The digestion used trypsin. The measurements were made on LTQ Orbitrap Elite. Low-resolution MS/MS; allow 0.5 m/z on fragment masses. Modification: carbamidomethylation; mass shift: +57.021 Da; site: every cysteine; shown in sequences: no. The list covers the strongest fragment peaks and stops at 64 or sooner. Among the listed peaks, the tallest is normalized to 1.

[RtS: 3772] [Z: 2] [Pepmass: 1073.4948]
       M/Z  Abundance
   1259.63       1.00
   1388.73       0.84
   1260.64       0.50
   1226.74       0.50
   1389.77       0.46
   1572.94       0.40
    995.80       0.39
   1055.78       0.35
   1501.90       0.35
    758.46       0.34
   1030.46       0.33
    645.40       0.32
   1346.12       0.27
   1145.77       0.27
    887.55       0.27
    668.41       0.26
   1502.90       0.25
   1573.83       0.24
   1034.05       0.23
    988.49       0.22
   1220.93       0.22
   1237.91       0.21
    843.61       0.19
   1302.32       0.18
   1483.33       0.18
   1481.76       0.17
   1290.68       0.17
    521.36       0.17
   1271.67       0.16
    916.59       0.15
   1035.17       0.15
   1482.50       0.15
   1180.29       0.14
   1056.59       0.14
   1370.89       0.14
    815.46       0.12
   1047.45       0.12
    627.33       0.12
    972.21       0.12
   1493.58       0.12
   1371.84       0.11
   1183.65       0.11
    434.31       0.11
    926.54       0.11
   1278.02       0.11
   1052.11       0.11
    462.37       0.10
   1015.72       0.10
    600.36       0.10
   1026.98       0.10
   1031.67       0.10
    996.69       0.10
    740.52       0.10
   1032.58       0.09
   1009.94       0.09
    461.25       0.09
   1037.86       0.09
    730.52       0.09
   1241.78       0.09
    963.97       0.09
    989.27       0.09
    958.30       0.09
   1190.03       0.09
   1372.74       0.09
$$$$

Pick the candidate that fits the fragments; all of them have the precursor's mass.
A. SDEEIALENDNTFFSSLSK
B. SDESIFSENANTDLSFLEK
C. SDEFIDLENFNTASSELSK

Answer A: SDEEIALENDNTFFSSLSK. How many b and y ions match? 17 for A, 2 for B and 2 for C.

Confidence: very strong
Peaks accounted for:
ion	m/z
y4	434.31
b4	461.25
y5	521.36
b6-H2O	627.33
b6	645.40
y6	668.41
a7	730.52
b7-H2O	740.52
b7	758.46
y7	815.46
y15++	843.61
b8	887.55
y8	916.59
y9	1030.46
y10	1145.77
y11-H2O	1241.78
y11	1259.63
y11 isotope	1260.64
y12	1388.73
y12 isotope	1389.77
y13	1501.90
y13 isotope	1502.90
y14	1572.94
y14 isotope	1573.83